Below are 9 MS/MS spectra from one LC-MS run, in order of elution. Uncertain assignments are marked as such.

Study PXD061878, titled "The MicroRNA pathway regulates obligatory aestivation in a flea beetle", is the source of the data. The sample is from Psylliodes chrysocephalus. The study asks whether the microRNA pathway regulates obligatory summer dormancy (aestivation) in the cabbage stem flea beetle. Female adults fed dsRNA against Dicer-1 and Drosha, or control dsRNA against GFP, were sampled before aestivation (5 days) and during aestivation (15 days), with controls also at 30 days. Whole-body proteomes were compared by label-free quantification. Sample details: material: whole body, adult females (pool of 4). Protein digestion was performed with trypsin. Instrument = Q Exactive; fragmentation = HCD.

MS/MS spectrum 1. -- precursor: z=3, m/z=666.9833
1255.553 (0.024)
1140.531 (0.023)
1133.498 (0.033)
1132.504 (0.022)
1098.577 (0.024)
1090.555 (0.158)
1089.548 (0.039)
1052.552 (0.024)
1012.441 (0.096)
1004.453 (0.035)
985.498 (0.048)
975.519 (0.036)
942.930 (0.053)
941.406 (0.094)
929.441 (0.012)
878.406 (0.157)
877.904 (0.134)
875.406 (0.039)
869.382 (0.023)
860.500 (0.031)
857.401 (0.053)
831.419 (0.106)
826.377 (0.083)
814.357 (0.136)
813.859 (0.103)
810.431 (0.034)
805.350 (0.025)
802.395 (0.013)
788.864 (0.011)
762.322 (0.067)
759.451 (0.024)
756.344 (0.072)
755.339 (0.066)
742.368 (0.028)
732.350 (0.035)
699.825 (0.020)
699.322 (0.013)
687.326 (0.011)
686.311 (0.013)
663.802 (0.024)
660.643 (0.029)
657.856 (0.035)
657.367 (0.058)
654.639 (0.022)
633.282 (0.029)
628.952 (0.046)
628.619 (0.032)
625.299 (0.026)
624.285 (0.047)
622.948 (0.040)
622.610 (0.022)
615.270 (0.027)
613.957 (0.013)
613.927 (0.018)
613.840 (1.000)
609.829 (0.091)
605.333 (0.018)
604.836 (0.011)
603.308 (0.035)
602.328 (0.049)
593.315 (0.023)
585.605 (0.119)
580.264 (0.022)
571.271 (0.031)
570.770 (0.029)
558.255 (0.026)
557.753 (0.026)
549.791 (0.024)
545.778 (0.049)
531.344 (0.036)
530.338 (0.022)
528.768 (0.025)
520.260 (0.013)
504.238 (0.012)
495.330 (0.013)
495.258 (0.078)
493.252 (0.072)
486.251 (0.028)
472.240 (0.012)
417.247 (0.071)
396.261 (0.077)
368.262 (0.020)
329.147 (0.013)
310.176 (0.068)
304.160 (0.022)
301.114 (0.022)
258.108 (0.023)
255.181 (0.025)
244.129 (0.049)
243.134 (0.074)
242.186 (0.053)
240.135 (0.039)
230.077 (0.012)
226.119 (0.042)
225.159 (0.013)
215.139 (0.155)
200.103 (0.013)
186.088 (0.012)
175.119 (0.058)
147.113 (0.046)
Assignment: LEKDNAADKADAMEGQYK isolated at M+2
Estimated probability: 99%
PTMs: none | Molecular formula: C83H133N23O32S | Monoisotopic mass: 1995.9208 Da | Intensity explained: 40%
Assigned peaks: 147.113: y1, 215.139: a2, 243.134: b2, 258.108: int. AAD, 301.114: int. DNA, 310.176: y2, 486.251: b4, 493.252: b9++, 495.258: y4, 520.260: b10-NH3++, 528.768: b10++, 570.770: y10++, 571.271: y10++ isotope, 585.605: y16+++, 628.619: y17+++, 628.952: y17+++ isotope, 660.643: p-NH3+++, 663.802: y12++, 687.326: b13++, 699.322: y13++, 699.825: y13++ isotope, 742.368: b7, 755.339: y6, 756.344: y14++, 805.350: y15-NH3++, 813.859: y15++, 814.357: y15++ isotope, 826.377: y7, 857.401: b8, 869.382: y16-NH3++, 877.904: y16++, 878.406: y16++ isotope, 941.406: y8, 985.498: b9, 1012.441: y9, 1140.531: y10, 1255.553: y11

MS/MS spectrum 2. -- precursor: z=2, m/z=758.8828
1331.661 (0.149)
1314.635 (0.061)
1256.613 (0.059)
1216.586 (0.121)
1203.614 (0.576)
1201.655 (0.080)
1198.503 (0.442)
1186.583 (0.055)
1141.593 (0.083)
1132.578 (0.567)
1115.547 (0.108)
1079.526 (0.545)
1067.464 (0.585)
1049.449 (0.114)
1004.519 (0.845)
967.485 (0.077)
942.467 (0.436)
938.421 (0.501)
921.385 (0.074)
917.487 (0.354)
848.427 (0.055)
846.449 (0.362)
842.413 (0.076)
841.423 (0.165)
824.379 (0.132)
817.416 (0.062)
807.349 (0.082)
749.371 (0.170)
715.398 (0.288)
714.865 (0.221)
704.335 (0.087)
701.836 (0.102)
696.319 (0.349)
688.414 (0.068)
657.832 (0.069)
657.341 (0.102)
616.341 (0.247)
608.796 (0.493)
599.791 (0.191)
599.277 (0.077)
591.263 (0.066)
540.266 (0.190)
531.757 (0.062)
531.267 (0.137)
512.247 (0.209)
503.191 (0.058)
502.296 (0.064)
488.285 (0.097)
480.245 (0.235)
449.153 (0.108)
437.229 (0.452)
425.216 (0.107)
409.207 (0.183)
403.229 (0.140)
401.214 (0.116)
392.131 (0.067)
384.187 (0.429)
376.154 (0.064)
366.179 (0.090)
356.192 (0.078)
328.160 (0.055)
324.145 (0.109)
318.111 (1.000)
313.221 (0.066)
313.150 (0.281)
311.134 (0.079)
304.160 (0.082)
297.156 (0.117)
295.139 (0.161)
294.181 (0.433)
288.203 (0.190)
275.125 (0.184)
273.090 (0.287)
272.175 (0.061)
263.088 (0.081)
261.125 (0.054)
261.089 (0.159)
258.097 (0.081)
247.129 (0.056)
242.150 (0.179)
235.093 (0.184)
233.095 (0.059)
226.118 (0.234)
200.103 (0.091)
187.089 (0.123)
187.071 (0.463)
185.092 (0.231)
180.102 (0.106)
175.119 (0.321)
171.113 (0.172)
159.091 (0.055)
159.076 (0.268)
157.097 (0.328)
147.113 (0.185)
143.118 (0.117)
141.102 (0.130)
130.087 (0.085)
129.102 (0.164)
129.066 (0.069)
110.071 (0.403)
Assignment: SPQAQSAMVNVVER isolated at M+1
Estimated probability: 99%
PTMs: none | Molecular formula: C62H106N20O22S | Monoisotopic mass: 1514.7511 Da | Intensity explained: 34%
Assigned peaks: 157.097: a2, 175.119: y1, 185.092: b2, 295.139: b3-H2O, 297.156: int. PQA, 304.160: y2, 313.150: b3, 328.160: int. QAQ, 356.192: a4, 366.179: b4-H2O, 384.187: b4, 403.229: y3, 425.216: int. PQAQ, 502.296: y4, 512.247: b5, 599.277: b6, 616.341: y5, 657.341: y12-H2O++, 657.832: y12-NH3++, 714.865: y13++, 749.371: p-H2O++, 846.449: y7, 917.487: y8, 1004.519: y9, 1115.547: y10-NH3, 1132.578: y10, 1186.583: y11-NH3, 1203.614: y11, 1314.635: y12-NH3, 1331.661: y12

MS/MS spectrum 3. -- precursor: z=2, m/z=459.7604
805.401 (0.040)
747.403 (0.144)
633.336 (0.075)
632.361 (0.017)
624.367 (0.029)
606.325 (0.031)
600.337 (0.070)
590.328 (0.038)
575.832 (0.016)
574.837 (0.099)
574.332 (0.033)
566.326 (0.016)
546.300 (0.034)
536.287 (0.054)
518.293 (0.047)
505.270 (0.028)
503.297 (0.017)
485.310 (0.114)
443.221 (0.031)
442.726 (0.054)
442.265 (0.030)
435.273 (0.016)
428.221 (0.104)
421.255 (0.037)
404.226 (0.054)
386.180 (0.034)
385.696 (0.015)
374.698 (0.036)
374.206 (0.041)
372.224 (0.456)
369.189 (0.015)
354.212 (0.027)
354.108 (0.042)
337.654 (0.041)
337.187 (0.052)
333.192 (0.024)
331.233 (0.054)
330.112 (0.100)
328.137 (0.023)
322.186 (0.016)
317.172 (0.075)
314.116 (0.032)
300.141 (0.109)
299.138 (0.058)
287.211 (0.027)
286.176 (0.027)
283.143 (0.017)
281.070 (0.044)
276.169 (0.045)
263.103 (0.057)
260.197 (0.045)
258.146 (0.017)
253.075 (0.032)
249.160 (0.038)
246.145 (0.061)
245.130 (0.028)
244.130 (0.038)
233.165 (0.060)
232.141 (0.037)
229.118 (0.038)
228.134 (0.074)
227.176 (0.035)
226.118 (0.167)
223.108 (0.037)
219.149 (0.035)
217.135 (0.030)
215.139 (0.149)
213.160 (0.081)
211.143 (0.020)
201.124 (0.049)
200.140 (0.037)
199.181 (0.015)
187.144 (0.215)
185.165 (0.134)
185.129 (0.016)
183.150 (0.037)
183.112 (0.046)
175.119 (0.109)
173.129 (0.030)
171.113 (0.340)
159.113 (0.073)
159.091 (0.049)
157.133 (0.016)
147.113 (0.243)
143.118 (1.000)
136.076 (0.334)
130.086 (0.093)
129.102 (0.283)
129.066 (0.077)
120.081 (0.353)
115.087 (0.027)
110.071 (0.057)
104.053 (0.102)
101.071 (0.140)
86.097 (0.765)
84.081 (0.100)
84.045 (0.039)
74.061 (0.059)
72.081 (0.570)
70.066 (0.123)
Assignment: AVFDIPQK isolated at M+1
Estimated probability: 98%
PTMs: none | Molecular formula: C43H68N10O12 | Monoisotopic mass: 916.5018 Da | Intensity explained: 57%
Assigned peaks: 70.066: immonium P, 72.081: immonium V, 84.045: immonium Q-NH3, 84.081: immonium K-NH3, 86.097: immonium L/I, 101.071: immonium Q, 120.081: immonium F, 129.102: y1-H2O, 130.086: y1-NH3, 143.118: a2, 147.113: y1, 171.113: b2, 183.150: int. IP-CO, 201.124: int. DI-CO, 211.143: int. IP, 226.118: int. PQ, 229.118: int. DI, 258.146: y2-NH3, 263.103: int. FD, 354.212: y3-H2O, 372.224: y3, 374.206: y6++, 485.310: y4, 600.337: y5, 747.403: y6

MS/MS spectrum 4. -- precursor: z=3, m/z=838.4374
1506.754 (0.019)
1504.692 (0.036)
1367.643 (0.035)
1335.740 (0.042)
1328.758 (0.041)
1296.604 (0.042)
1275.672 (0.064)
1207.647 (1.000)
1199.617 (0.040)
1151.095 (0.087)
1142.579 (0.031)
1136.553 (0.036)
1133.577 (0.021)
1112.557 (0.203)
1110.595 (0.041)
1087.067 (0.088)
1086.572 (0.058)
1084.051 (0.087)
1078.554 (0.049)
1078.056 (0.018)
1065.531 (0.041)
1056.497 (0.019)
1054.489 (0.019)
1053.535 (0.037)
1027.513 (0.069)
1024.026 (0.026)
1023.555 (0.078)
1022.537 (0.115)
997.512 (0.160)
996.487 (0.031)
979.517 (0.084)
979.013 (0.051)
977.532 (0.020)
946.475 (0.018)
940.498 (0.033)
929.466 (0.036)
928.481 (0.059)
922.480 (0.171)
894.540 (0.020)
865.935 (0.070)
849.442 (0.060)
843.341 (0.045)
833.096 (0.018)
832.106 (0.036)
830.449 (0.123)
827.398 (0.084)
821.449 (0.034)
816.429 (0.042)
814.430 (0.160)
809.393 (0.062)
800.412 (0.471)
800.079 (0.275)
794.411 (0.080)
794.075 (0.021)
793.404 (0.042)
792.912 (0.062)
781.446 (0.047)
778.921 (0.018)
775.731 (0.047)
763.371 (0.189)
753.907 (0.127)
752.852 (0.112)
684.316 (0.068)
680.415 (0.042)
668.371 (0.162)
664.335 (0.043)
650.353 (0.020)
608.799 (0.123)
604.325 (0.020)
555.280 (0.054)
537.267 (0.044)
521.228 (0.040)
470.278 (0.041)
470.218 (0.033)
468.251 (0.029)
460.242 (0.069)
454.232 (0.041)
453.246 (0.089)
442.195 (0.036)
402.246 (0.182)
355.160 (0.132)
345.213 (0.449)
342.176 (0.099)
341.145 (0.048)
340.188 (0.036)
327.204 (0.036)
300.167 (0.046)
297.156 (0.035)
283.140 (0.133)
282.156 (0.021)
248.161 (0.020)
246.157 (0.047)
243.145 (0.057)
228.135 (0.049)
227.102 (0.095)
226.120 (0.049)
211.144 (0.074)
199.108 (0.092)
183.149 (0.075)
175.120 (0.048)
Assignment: IPEQSIILLHAC(cam)AHNPTGVDPTK isolated at M+2
Estimated probability: 99%
PTMs: carbamidomethylation on C12 | Molecular formula: C110H179N31O34S | Monoisotopic mass: 2510.2951 Da | Intensity explained: 46%
Assigned peaks: 183.149: a2, 211.144: b2, 248.161: y2, 327.204: y3-H2O, 340.188: b3, 345.213: y3, 355.160: int. PEQ, 442.195: int. PEQS, 460.242: y4, 468.251: b4, 537.267: b5-H2O, 555.280: b5, 650.353: b6-H2O, 668.371: b6, 684.316: y13++, 752.852: y14++, 781.446: b7, 800.079: y22+++, 800.412: y22+++ isotope, 809.393: y15++, 814.430: y8, 832.106: p-NH3+++, 849.442: b15++, 865.935: y16++, 894.540: b8, 922.480: y17++, 928.481: y9, 979.013: y18++, 979.517: y18++ isotope, 1022.537: y19++, 1065.531: y10, 1078.056: y20-NH3++, 1078.554: y20-NH3++ isotope, 1084.051: b20++, 1086.572: y20++, 1087.067: y20++ isotope, 1136.553: y11, 1142.579: y21-NH3++, 1151.095: y21++, 1199.617: y22++, 1296.604: y12, 1367.643: y13, 1504.692: y14

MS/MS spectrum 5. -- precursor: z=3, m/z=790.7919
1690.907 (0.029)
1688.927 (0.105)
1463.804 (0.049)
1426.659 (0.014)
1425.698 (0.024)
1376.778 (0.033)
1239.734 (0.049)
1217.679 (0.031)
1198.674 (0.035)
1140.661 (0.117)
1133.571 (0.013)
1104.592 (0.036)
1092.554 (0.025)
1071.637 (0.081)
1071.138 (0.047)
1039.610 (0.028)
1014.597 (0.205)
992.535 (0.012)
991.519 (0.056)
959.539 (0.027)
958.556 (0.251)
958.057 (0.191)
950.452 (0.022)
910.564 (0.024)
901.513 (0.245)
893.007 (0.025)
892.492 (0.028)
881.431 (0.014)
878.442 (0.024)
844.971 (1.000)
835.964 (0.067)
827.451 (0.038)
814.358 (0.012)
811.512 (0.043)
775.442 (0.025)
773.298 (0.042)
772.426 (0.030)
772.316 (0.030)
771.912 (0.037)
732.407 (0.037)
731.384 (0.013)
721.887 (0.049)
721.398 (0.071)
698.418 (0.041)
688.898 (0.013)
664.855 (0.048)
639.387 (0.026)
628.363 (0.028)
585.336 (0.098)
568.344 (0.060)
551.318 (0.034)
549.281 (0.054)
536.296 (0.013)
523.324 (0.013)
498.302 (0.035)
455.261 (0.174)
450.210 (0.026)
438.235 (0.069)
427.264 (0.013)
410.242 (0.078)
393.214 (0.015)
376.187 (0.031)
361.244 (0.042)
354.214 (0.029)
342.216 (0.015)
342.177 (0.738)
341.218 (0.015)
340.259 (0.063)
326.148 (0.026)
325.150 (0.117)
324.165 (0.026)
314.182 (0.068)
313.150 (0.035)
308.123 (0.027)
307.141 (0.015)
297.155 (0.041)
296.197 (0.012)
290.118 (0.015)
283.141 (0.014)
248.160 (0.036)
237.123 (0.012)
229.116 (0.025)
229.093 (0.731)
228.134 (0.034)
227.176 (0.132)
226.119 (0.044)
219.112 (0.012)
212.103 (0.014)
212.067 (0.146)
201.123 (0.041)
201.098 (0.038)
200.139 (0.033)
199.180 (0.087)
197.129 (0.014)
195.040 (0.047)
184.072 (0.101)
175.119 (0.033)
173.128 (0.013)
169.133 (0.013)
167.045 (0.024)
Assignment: NNLIIIPQSHVTEVLISHITK isolated at M+1
Estimated probability: 99%
PTMs: none | Molecular formula: C107H181N29O31 | Monoisotopic mass: 2368.3478 Da | Intensity explained: 81%
Assigned peaks: 173.128: int. VT-CO, 199.180: int. LI-CO, 200.139: int. NL-CO, 201.098: a2, 201.123: int. VT, 212.067: b2-NH3, 226.119: int. PQ, 227.176: int. LI, 228.134: int. NL, 229.093: b2, 229.116: int. EV, 248.160: y2, 313.150: int. PQS, 314.182: a3, 324.165: b3-H2O, 325.150: b3-NH3, 340.259: int. LII, 341.218: int. NLI, 342.177: b3, 361.244: y3, 427.264: a4, 438.235: b4-NH3, 450.210: int. PQSH, 455.261: b4, 498.302: y4, 549.281: int. PQSHV, 551.318: b5-NH3, 568.344: b5, 585.336: y5, 688.898: y12++, 698.418: y6, 721.398: b13-H2O++, 721.887: b13-NH3++, 732.407: y13++, 811.512: y7, 835.964: y15-H2O++, 844.971: y15++, 893.007: b16++, 901.513: y16++, 910.564: y8, 958.057: y17++, 958.556: y17++ isotope, 1014.597: y18++, 1039.610: y9, 1071.138: y19++, 1071.637: y19++ isotope, 1140.661: y10, 1239.734: y11, 1376.778: y12, 1463.804: y13, 1688.927: y15

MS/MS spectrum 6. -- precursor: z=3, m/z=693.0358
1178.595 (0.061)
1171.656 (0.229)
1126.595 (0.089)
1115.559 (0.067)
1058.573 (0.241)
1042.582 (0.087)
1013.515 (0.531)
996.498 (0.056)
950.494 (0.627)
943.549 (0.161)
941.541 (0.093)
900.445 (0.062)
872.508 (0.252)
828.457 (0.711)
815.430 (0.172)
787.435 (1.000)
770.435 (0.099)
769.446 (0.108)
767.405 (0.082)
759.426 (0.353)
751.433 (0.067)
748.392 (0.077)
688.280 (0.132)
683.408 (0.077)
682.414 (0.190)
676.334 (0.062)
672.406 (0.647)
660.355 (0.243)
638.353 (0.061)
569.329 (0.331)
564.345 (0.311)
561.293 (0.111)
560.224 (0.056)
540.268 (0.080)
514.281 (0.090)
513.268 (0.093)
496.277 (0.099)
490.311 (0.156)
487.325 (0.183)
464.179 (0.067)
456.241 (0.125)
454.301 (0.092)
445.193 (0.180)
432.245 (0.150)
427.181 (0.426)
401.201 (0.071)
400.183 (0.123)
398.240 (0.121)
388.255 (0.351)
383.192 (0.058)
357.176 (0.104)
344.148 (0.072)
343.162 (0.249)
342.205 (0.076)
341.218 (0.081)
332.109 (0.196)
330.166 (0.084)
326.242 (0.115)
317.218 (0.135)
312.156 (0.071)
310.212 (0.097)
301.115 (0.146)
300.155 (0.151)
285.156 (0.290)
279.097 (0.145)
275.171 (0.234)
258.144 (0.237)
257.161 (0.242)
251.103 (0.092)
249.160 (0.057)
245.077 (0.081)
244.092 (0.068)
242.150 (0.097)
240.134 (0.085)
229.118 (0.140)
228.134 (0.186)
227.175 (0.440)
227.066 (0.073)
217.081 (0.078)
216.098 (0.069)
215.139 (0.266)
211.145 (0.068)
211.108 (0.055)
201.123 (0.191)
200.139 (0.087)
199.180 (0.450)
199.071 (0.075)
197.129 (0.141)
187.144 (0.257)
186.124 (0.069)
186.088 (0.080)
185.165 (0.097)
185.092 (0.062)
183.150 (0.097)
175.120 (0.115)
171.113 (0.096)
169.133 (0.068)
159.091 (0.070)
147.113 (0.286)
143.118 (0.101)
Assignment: IIVQDLSEDLYDGQVLQK isolated at M+1
Estimated probability: 99%
PTMs: none | Molecular formula: C92H150N22O32 | Monoisotopic mass: 2075.0787 Da | Intensity explained: 48%
Assigned peaks: 147.113: y1, 199.180: a2, 227.175: b2, 257.161: y2-H2O, 258.144: y2-NH3, 275.171: y2, 285.156: int. GQV, 301.115: int. DGQ, 312.156: int. LSE-H2O, 326.242: b3, 330.166: int. LSE, 332.109: int. SED, 341.218: int. IVQ, 343.162: int. VQD, 357.176: int. QDL, 388.255: y3, 398.240: int. GQVL, 400.183: int. DGQV, 445.193: int. DLSE, 454.301: b4, 464.179: int. YDGQ, 487.325: y4, 569.329: b5, 672.406: y6, 682.414: b6, 751.433: b7-H2O, 769.446: b7, 787.435: y7, 950.494: y8, 996.498: b9-NH3, 1013.515: b9, 1126.595: b10, 1178.595: y10

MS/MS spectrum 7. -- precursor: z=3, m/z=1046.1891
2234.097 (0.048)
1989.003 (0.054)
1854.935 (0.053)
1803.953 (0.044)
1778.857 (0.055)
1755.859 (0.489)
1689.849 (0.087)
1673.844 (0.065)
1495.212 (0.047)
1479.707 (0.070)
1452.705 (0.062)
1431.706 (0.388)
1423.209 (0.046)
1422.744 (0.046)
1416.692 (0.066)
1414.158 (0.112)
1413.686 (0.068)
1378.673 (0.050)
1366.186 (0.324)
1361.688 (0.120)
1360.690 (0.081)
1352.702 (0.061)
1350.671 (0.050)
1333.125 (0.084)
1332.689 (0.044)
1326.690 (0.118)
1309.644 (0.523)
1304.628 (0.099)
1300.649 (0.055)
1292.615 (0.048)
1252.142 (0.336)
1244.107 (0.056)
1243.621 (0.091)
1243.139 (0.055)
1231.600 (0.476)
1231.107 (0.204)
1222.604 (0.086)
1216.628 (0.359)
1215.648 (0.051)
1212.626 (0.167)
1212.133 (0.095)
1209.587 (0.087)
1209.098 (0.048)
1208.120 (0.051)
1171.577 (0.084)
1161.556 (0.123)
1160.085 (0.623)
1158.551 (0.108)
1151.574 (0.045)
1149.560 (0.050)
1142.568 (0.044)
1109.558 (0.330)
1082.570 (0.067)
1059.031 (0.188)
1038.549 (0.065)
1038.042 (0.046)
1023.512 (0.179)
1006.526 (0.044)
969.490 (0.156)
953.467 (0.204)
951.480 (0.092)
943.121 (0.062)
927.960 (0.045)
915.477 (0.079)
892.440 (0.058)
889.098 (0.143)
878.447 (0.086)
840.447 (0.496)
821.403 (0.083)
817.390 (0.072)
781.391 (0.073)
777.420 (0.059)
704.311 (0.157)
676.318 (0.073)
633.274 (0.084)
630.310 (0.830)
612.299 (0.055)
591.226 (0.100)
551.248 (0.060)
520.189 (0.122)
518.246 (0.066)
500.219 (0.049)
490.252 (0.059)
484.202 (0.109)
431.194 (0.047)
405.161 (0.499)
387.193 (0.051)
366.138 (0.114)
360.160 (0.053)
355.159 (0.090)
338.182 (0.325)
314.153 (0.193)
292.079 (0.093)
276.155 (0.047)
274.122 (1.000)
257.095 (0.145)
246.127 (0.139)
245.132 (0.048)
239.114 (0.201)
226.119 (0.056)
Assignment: LC(cam)MLDALTTASERPYSPFIEPLPQEEK isolated at M+1
Estimated probability: 99%
PTMs: carbamidomethylation on C2 | Molecular formula: C139H219N33O45S2 | Monoisotopic mass: 3134.5304 Da | Intensity explained: 61%
Assigned peaks: 226.119: int. PQ, 245.132: int. ML, 246.127: a2, 274.122: b2, 276.155: y2, 292.079: int. C(cam)M, 355.159: int. PQE, 360.160: int. MLD, 387.193: y3-H2O, 405.161: b3, 431.194: int. MLDA, 484.202: int. PQEE, 490.252: a4, 518.246: b4, 520.189: int. C(cam)MLD, 612.299: y5-H2O, 630.310: y5, 633.274: b5, 676.318: a6, 704.311: b6, 817.390: b7, 840.447: y7, 915.477: y15++, 951.480: y8-H2O, 969.490: y8, 1023.512: y17++, 1059.031: y18++, 1082.570: y9, 1109.558: y19++, 1151.574: y20-NH3++, 1160.085: y20++, 1208.120: y21-NH3++, 1212.626: y10-NH3, 1216.628: y21++, 1243.139: y22-H2O++, 1243.621: y22-NH3++, 1252.142: y22++, 1300.649: y23-H2O++, 1309.644: y23++, 1326.690: y11, 1366.186: b24++, 1423.209: y25-NH3++, 1431.706: y25++, 1495.212: b26++, 1673.844: y14

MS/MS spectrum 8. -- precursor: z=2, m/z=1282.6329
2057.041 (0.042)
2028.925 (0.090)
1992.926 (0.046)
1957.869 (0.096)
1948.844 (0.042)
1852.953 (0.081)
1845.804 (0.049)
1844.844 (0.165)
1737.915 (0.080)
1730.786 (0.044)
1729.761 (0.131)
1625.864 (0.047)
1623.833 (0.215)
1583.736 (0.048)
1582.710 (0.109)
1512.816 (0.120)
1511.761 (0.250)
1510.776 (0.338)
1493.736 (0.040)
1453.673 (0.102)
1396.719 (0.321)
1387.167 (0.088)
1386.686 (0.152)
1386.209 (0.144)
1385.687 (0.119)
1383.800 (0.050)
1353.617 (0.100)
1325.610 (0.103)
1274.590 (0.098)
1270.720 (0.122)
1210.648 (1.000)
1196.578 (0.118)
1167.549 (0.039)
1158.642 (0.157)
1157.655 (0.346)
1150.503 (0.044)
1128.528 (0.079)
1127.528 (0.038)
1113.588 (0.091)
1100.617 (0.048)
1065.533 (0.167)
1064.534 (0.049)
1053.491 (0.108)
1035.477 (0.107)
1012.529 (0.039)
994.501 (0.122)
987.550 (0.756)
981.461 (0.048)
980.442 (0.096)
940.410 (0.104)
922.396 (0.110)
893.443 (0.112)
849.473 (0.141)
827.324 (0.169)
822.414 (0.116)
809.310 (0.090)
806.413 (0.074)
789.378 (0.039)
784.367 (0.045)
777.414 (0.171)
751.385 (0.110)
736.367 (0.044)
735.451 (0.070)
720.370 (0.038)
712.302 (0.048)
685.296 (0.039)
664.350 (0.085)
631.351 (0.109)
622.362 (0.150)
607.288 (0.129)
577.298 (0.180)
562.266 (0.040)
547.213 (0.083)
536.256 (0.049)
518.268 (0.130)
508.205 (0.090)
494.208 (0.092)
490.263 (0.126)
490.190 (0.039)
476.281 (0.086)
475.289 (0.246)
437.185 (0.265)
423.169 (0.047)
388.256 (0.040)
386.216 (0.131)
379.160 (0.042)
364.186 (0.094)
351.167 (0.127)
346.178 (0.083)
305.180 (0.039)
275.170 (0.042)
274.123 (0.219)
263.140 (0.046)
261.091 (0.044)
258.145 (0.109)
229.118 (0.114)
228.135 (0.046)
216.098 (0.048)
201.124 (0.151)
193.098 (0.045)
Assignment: TGGYEGFDLLNWPTYNLFSLQK isolated at M+1
Estimated probability: 95%
PTMs: none | Molecular formula: C121H171N27O35 | Monoisotopic mass: 2562.2431 Da | Intensity explained: 37%
Assigned peaks: 216.098: b3, 258.145: y2-NH3, 275.170: y2, 351.167: a4, 379.160: b4, 388.256: y3, 475.289: y4, 490.190: b5-H2O, 508.205: b5, 547.213: b6-H2O, 622.362: y5, 712.302: b7, 735.451: y6, 736.367: int. PTYNLF, 809.310: b8-H2O, 827.324: b8, 849.473: y7, 922.396: b9-H2O, 940.410: b9, 1012.529: y8, 1035.477: b10-H2O, 1053.491: b10, 1113.588: y9, 1150.503: b11-NH3, 1167.549: b11, 1210.648: y10, 1325.610: a12, 1353.617: b12, 1396.719: y11, 1493.736: y12-NH3, 1510.776: y12, 1623.833: y13

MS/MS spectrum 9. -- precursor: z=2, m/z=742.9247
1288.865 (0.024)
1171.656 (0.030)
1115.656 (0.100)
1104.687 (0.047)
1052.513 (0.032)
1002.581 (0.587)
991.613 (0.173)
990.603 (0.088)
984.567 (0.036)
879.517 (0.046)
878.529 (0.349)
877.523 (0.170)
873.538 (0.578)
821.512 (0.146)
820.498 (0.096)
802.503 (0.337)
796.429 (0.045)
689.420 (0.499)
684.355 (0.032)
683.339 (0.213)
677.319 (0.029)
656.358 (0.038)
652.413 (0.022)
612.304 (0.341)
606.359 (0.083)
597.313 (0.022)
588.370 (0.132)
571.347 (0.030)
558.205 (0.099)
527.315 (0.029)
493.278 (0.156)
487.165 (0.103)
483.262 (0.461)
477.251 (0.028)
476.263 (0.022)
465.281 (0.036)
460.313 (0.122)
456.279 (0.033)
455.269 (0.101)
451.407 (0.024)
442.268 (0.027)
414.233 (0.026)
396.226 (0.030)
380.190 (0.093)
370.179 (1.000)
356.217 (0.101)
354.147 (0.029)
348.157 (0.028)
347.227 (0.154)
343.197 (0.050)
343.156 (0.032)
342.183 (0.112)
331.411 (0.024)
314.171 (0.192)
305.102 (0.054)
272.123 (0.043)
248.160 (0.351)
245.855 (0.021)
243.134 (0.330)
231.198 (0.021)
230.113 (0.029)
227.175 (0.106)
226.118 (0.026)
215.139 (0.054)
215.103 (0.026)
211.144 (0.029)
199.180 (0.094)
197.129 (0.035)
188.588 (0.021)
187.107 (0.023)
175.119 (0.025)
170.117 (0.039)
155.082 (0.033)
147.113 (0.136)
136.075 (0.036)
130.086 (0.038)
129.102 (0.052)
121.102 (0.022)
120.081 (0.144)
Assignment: C(pyrocam)ILLEAITQLVTK
Estimated probability: 70%
Close rivals: another sequence or form - 30%
Assigned peaks: 129.102: y1-H2O, 130.086: y1-NH3, 147.113: y1, 197.129: int. IT-H2O, 199.180: int. IL-CO, 215.139: int. IT, 227.175: int. IL, 230.113: int. TQ, 243.134: int. LE, 248.160: y2, 314.171: int. LEA, 342.183: a3, 343.197: int. ITQ, 347.227: y3, 356.217: int. LLE, 370.179: b3, 414.233: int. AITQ, 442.268: int. TQLV, 455.269: a4, 456.279: int. ITQL, 460.313: y4, 483.262: b4, 493.278: y9-NH3++, 571.347: y5-NH3, 588.370: y5, 606.359: y11-NH3++, 612.304: b5, 683.339: b6, 689.420: y6, 796.429: b7, 802.503: y7, 873.538: y8, 984.567: y9-H2O, 1002.581: y9, 1115.656: y10